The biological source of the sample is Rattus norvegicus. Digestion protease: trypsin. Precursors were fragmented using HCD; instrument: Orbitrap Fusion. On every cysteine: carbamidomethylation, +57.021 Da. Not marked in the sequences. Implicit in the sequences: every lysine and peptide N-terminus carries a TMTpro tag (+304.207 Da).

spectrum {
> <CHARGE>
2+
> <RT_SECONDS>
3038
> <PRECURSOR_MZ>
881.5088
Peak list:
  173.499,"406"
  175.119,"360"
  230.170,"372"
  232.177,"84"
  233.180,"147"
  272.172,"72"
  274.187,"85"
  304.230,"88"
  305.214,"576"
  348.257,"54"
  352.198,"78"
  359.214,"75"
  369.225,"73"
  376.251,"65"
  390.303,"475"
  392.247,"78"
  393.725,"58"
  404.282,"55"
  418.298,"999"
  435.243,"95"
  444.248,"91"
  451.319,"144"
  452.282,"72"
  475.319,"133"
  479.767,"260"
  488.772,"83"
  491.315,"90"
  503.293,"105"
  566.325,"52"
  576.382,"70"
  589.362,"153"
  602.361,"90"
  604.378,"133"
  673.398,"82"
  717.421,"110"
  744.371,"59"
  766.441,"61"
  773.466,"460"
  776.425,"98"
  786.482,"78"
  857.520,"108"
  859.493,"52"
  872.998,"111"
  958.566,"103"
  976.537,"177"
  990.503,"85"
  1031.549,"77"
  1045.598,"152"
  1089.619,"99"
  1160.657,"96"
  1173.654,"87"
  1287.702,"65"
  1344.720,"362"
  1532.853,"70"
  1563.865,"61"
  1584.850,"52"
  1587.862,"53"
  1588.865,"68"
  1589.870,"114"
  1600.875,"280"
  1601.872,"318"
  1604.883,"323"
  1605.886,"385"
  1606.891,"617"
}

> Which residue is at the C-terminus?
Arginine, i.e. R.

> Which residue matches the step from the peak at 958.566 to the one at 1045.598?
For a gap of 87.032, the match is serine (S), with residue mass 87.032.

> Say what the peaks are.
175.119 is y1, 274.187 is y2, 503.293 is y4, 602.361 is y5, 673.398 is y6, 786.482 is y7, 857.520 is y8, 958.566 is y9, 1045.598 is y10, 1173.654 is y11, 1287.702 is y12, 1344.720 is y13, 418.298 is b1, 475.319 is b2, 589.362 is b3, 717.421 is b4, 976.537 is b7, 1089.619 is b8, 1160.657 is b9, 390.303 is a1, 872.998 is prec-17^2, 305.214 is cleaved tag

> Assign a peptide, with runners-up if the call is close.
LGNQSTALAVQTVR [99%]